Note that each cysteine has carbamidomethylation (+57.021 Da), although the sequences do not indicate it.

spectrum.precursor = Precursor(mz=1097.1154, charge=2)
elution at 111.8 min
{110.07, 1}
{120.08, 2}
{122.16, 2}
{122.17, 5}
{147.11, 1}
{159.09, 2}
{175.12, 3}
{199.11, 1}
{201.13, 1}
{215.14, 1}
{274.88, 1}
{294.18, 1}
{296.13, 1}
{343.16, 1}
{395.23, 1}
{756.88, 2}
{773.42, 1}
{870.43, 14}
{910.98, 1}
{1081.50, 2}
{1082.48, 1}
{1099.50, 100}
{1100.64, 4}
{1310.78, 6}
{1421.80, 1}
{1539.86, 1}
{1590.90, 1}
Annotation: 1310.78 [y12], 1100.64 [y10], 147.11 [y1], 343.16 [b3]
Rank 1: LNDPTLTQPLPSSSQIQLIK
Estimated probability: 90%
Molecular formula: C97H165N25O32 | Calculated mass: 2192.2052 Da | Precursor error: +5.0 ppm | Matched intensity: 8% | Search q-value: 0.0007 | Protein's organism: Candida albicans | Neutral mass: 2192.216 Da | Order not shown by the fragments: L1-D3, P4-Q8, P9-L10, P11-I19

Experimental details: Sampled organism(s): Candida albicans. Sample conditions: material: isolated mitochondria; extract: FASP trypsin digest. The proteins had been digested by trypsin. The instrument in this experiment was LTQ Orbitrap Elite; ions were fragmented by HCD.